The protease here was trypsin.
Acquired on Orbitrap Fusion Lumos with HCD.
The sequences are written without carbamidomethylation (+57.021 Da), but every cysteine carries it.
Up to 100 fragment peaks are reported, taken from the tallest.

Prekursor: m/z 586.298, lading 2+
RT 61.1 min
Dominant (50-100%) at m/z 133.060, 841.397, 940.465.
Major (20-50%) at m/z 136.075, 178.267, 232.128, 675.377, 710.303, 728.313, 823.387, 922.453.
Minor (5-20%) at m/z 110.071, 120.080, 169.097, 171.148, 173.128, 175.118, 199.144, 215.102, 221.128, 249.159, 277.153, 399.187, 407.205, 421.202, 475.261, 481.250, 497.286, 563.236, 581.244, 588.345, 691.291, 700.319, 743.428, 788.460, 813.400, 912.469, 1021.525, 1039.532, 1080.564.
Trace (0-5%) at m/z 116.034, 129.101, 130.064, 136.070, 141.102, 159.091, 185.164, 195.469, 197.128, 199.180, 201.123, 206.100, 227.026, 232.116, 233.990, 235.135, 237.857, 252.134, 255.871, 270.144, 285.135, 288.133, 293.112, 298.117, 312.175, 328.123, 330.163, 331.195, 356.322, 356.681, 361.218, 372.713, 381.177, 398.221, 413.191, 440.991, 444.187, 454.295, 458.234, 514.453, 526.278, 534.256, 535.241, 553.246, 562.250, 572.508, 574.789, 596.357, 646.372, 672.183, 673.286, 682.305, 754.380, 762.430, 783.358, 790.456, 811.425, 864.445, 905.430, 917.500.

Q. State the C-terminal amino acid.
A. Asparagine [N].

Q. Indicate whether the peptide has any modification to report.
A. No, nothing to report.

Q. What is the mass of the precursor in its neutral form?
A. The m/z less the proton mass (1.00728), all multiplied by 2, is 1170.581 Da.

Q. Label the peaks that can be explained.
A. 133.060 y1 +N; 232.128 y2 +V; 331.195 y3 +V; 444.187 b3 +EWQ; 581.244 b4 +H; 728.313 b5 +F; 841.397 b6 +L; 421.202 b6^2; 940.465 b7 +V; 1039.532 b8 +V; 116.034 y1-17; 215.102 y2-17; 298.117 b2-18; 563.236 b4-18; 710.303 b5-18; 823.387 b6-18; 922.453 b7-18; 1021.525 b8-18; 288.133 a2; 553.246 a4; 700.319 a5; 813.400 a6; 912.469 a7; 171.148 int. VV-28; 199.144 int. VV; 285.135 int. HF; 413.191 int. QHF; 497.286 int. HFLV; 526.278 int. QHFL; 110.071 immonium H; 120.080 immonium F; 159.091 immonium W

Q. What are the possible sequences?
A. EWQHFLVVN
Chance of being right: 99%